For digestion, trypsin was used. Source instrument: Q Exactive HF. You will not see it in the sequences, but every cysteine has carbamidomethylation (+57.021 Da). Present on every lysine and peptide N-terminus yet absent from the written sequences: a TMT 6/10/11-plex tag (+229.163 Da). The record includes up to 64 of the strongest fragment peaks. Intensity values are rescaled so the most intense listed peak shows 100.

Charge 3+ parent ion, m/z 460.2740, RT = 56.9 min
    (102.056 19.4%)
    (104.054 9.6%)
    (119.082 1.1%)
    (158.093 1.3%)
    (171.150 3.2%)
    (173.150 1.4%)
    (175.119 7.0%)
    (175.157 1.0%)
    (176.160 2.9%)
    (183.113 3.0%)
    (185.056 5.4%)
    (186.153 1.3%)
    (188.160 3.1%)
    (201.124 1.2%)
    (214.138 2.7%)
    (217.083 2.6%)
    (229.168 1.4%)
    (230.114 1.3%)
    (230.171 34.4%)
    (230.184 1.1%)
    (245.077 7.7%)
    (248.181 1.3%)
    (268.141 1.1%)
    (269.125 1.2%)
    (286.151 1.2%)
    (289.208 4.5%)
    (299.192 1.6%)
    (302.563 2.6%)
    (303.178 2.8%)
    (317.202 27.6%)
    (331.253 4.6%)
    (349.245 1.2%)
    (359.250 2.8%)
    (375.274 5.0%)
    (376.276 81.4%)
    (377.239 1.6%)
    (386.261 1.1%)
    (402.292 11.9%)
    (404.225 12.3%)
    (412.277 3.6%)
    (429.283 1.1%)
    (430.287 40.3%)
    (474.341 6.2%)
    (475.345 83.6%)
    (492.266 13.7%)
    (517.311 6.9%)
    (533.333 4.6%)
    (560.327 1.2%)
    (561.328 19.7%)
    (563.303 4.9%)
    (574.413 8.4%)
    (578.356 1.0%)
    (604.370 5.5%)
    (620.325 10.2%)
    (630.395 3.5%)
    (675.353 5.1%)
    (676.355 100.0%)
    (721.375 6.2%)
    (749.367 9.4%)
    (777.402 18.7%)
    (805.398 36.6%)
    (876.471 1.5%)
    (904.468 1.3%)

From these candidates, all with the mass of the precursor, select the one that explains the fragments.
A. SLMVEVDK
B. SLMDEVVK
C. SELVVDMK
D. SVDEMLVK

B

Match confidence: very high, 99%
Peaks accounted for: 102.056 Imm-E | 104.054 Imm-M | 217.083 internal DE-CO | 230.171 tag ion | 245.077 internal DE | 289.208 a1 | 317.202 b1 | 359.250 y1-NH3 | 376.276 y1 | 402.292 a2 | 412.277 b2-H2O | 430.287 b2 | 475.345 y2 | 533.333 a3 | 561.328 b3 | 574.413 y3 | 676.355 b4 | 777.402 a5 | 805.398 b5 | 876.471 a6 | 904.468 b6
Another precursor seems to contribute: FDAGELITQR (3+), giving 175.119 y1 | 303.178 y2 | 404.225 y3 | 492.266 b2 | 517.311 y4 | 563.303 b3 | 620.325 b4 | 630.395 y5 | 749.367 b5